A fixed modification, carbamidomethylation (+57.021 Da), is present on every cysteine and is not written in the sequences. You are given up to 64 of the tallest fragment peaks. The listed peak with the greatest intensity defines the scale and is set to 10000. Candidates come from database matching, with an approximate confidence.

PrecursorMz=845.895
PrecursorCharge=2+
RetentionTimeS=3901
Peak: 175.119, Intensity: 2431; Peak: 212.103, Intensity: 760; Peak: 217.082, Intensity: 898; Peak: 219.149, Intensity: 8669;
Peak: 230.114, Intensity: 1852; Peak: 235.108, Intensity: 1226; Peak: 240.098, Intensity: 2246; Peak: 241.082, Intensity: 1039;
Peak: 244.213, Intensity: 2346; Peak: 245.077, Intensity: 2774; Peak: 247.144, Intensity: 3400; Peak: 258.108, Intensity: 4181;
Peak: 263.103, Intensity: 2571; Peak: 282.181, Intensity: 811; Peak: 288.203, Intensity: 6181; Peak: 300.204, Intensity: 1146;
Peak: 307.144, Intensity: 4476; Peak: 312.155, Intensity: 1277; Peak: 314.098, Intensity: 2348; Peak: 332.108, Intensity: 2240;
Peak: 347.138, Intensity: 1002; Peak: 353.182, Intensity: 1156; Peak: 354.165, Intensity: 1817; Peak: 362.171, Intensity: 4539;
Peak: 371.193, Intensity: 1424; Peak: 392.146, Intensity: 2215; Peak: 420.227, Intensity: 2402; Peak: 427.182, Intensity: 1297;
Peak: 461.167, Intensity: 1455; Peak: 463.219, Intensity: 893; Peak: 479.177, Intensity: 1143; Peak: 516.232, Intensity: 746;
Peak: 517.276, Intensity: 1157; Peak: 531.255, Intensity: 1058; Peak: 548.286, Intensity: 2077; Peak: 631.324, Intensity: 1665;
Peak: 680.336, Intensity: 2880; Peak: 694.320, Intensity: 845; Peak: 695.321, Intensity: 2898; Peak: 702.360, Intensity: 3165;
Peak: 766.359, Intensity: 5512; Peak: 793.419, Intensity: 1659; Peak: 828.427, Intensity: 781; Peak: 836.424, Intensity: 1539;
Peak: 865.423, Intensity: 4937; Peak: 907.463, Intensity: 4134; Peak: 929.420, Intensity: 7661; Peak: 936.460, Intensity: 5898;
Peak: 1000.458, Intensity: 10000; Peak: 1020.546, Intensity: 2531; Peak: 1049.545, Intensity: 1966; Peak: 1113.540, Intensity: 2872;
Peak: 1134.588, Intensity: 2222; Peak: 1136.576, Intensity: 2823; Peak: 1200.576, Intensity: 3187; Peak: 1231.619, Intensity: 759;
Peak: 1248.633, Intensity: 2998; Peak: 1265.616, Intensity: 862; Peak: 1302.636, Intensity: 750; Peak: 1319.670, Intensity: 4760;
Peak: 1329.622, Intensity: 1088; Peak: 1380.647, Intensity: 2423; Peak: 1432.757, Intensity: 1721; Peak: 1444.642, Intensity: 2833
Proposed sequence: VFDESLAYAM[+15.9949]QLCK
Reliability: 0.99
Not ruled out: -
Modified residues: oxidation on M10 | Formula: C74H115N17O24S2 | Calculated mass: 1689.7742 Da | Bonds covered: 11 of 13 | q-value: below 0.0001 | Neutral mass: 1689.775 Da | Order not shown by the fragments: V1-F2, C13-K14
Assigned peaks: 219.149 (a2), 247.144 (b2), 307.144 (y2), 314.098 (int(DES-H2O)), 332.108 (int(DES)), 347.138 (int(AM[+15.9949]Q)), 362.171 (b3), 392.146 (int(FDE)), 420.227 (y3), 479.177 (int(FDES)), 531.255 (y4-NH3), 548.286 (y4), 631.324 (y5-CH4SO), 695.321 (y5), 702.360 (y6-CH4SO), 766.359 (y6), 865.423 (y7-CH4SO), 929.420 (y7), 936.460 (y8-CH4SO), 1000.458 (y8), 1049.545 (y9-CH4SO), 1113.540 (y9), 1136.576 (y10-CH4SO), 1200.576 (y10), 1265.616 (y11-CH4SO), 1329.622 (y11), 1380.647 (y12-CH4SO), 1444.642 (y12)

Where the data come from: The sample analysed here came from Entamoeba histolytica HM-1:IMSS. The protease used was trypsin. MS/MS acquired on Orbitrap Fusion Lumos.